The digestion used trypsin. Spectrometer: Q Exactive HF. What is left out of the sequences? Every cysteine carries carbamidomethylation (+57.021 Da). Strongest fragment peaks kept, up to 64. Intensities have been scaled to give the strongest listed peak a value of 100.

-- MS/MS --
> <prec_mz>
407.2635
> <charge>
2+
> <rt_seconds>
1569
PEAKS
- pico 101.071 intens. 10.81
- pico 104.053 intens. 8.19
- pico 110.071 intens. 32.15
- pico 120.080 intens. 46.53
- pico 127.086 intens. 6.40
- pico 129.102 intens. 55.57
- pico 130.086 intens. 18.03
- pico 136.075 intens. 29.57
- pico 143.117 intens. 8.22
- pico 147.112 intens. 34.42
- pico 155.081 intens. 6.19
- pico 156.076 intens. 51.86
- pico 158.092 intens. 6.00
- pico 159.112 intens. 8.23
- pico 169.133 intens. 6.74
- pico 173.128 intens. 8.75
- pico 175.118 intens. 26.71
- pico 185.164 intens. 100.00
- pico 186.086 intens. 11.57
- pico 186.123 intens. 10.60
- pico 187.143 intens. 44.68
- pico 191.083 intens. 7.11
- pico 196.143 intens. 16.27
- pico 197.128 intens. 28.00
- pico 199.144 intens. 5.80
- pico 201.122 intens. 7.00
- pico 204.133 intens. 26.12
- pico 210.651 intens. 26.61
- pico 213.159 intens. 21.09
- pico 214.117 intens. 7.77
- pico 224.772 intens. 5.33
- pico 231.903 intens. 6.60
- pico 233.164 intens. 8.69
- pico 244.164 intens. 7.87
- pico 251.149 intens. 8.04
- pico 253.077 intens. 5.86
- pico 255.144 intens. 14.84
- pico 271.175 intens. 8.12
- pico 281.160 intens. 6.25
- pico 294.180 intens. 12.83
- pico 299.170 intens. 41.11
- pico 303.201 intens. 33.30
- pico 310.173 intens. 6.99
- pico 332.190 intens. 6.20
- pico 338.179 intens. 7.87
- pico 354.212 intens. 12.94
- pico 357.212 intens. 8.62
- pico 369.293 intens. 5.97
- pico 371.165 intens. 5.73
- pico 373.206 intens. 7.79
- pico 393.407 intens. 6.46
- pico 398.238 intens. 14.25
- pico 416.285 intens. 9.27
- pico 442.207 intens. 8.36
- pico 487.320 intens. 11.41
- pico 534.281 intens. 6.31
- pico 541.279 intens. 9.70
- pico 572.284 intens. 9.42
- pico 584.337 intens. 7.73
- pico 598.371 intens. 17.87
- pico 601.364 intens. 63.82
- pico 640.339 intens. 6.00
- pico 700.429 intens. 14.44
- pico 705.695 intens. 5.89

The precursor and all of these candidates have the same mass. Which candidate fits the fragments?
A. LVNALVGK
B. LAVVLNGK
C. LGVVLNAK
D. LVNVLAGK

Answer: A
Matched ions (b and y): 10 for A, 3 for B, 3 for C and 7 for D.

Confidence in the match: 99%
Peak labels: 147.11 -> y1 +K; 204.13 -> y2 +G; 303.20 -> y3 +V; 416.29 -> y4 +L; 487.32 -> y5 +A; 244.16 -> y5^2+; 601.36 -> y6 +N; 700.43 -> y7 +V; 213.16 -> b2 +LV; 398.24 -> b4 +NA; 129.10 -> y1-H2O; 130.09 -> y1-NH3; 186.12 -> y2-H2O; 584.34 -> y6-NH3; 310.17 -> b3-NH3; 185.16 -> a2; 299.17 -> internal NAL